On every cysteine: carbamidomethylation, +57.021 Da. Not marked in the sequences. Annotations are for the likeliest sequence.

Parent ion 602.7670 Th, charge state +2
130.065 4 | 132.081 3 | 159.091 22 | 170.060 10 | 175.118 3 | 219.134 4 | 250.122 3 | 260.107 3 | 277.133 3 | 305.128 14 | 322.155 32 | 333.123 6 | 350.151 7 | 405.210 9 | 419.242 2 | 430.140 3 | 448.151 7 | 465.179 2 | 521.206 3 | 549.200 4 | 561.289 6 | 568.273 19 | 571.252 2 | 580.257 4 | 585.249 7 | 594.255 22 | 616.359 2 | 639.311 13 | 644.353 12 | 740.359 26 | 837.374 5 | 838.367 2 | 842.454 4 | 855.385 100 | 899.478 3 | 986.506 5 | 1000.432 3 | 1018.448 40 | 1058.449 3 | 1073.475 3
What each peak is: 175.118 = y1, 405.210 = y3, 568.273 = y4, 639.311 = y5, 740.359 = y6, 855.385 = y7, 1018.448 = y8, 350.151 = b2, 465.179 = b3, 837.374 = y7-H2O, 838.367 = y7-NH3, 1000.432 = y8-H2O, 322.155 = a2, 594.255 = p-NH3++, 159.091 = imm. W
Interpretation: WYDTAYTER, 99%
Chemical formula: C55H73N13O18 | Share of listed intensity explained: 72% | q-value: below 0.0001 | Neutral mass: 1203.519 Da

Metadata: The biological source of the sample is Ferrimicrobium acidiphilum DSM 19497. Experimental condition: strain: DSM 19497; material: cells. Protein cleavage by trypsin. Recorded with HCD fragmentation (instrument: Orbitrap Fusion).